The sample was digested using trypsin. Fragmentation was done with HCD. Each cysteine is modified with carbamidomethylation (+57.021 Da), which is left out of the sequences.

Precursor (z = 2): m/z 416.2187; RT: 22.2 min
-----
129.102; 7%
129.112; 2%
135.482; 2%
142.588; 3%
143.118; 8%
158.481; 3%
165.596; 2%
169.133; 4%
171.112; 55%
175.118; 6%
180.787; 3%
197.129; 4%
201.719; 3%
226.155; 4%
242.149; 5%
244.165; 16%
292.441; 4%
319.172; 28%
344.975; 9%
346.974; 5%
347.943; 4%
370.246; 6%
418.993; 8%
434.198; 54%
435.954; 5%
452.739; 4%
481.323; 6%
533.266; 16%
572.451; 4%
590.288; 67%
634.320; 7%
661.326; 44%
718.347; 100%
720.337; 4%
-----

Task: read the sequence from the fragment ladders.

A neutral mass of 830.423 Da follows from the precursor at m/z 416.2187 with charge 2+.

Take water plus a proton (19.018) as the start and read the y series from the C-terminus:
y1 175.118: +156.100 = R
y3 319.172: +144.054 = possibly G + S (order not shown)
y4 434.198: +115.026 = D
y5 533.266: +99.068 = V
y6 590.288: +57.022 = G
y7 661.326: +71.038 = A
y8 718.347: +57.021 = G
Remainder from the last y ion to MH+: 113.08 = L/I

b ions: N-terminus first, starting mass one proton (1.007):
b2 171.112: +170.105 = possibly A + V, or G + L/I (order not shown)
b3 242.149: +71.037 = A

Sequence with mass gaps: LGAGVD[gap 144.054]R. L = Leu or Ile.

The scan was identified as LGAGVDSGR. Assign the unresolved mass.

144.054: SG, 144.053 by calculation
The peptide's calculated mass is 830.425 Da.

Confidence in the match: 99%
Marked peaks: [(129.11, "imm(R)"), (143.12, "a2"), (171.11, "b2"), (175.12, "y1"), (242.15, "b3"), (319.17, "y3"), (434.20, "y4"), (533.27, "y5"), (590.29, "y6"), (661.33, "y7"), (718.35, "y8")]